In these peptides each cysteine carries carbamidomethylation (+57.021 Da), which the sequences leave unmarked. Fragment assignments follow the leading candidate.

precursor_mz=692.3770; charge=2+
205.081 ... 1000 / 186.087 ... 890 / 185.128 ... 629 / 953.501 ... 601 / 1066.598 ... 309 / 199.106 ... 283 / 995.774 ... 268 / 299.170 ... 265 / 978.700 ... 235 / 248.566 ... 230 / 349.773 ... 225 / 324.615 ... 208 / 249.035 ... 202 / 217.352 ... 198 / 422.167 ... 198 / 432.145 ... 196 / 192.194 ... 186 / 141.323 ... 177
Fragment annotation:
185.13: IA internal
186.09: b2
205.08: y2
299.17: b3
953.50: b9
Top hit: GQLVQDQIALLAD
ID confidence: probable
Formula: C60H102N16O21; Calculated mass: 1382.7405 Da; Mass error: -0.8 ppm; Explained intensity: 54%; Bonds covered: 4 of 12; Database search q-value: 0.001; Protein's organism: Caenorhabditis elegans; Residues the ladder does not order: G1-Q2, V4-A9, A12-D13

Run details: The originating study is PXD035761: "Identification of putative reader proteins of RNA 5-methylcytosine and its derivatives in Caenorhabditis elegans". Sample: Caenorhabditis elegans. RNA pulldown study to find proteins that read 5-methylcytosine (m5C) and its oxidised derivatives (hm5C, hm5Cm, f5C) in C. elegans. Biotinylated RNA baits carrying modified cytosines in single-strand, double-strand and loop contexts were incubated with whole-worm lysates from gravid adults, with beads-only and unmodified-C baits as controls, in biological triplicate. The sample: material: whole worm lysate, RNA bait pulldown; time: gravid adult; medium: NGM plates with E. coli HB101. The enzyme used for digestion was trypsin. Instrument = Q Exactive. Multiply charged fragments may be listed at their singly charged m/z, since the data were charge-deconvoluted.